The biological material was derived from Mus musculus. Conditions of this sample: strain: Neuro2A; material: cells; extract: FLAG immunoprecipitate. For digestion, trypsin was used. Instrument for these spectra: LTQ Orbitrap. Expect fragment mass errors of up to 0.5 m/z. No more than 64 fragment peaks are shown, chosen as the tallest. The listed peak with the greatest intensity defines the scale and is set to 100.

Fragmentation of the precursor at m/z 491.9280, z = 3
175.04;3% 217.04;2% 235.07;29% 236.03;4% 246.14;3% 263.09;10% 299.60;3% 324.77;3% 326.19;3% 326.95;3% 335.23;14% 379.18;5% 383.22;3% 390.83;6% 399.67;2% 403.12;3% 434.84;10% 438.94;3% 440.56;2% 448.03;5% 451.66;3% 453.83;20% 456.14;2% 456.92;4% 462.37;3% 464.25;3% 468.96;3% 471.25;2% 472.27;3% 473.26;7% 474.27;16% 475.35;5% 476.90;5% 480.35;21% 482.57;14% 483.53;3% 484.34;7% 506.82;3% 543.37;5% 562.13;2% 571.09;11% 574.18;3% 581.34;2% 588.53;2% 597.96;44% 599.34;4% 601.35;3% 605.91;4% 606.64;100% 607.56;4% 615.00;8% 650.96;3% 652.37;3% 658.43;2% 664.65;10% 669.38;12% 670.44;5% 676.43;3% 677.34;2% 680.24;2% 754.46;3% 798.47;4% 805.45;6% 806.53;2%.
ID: DFAKTLEANTHVK (99%)
Modified residues: none | Chemical formula: C65H104N18O21 | Theoretical neutral mass: 1472.7623 Da | Intensity explained: 49% | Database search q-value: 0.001 | Source protein: Tropomodulin-3 (Tmod3, Q9JHJ0) | Residues: 218-230 | Organism: Mus musculus | Neutral mass: 1472.762 Da | Residues whose order the peaks leave open: T5-L6, A8-N9, H11-V12
Peak annotations: a2 (235.07), b2 (263.09), y6 2+ (335.23), y3 (383.22), y12 3+ (453.83), y4 (484.34), y9 2+ (506.82), y10 2+ (571.09), y5-NH3 (581.34), y11 2+ (606.64), b12 2+ (664.65), y6 (669.38), y6 M+1 (670.44), b6 (676.43), y7 (798.47), b7 (805.45), b7 M+1 (806.53)